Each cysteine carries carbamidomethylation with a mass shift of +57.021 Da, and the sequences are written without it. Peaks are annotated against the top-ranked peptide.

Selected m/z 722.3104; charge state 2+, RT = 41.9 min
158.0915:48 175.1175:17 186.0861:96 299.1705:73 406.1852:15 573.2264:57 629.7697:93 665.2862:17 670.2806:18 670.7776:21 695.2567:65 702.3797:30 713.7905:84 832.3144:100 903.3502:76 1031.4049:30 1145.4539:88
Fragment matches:
175.1175 y1 +R
406.1852 y3 +AC
695.2567 y5 +CE
832.3144 y6 +H
903.3502 y7 +A
1031.4049 y8 +Q
1145.4539 y9 +N
573.2264 y9(2+)
629.7697 y10(2+) +L
665.2862 y11(2+) +A
186.0861 b2 +NA
299.1705 b3 +L
158.0915 a2
713.7905 parent-17(2+)
Possible peptides: {"NALNQAHCEACR": "90%"}
Mods: only the fixed ones; Elemental formula: C55H90N22O20S2; Share of listed intensity explained: 93%; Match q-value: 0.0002; Species: Pseudomonas putida; Order taken from the database: C8-E9, A10-C11

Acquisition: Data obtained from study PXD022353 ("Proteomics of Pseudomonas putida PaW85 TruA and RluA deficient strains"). The sample analysed here came from Pseudomonas putida KT2440. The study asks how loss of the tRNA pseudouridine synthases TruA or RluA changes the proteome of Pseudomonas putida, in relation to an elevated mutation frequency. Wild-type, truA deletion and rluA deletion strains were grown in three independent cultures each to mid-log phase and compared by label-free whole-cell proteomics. Conditions of this sample: strain: PaW85 (KT2440 isogenic); material: whole cells; genotype: truA deletion; medium: M9 glucose + casamino acids; time: mid-log phase. The proteins underwent trypsin digestion. Tandem mass spectra were obtained on LTQ Orbitrap XL.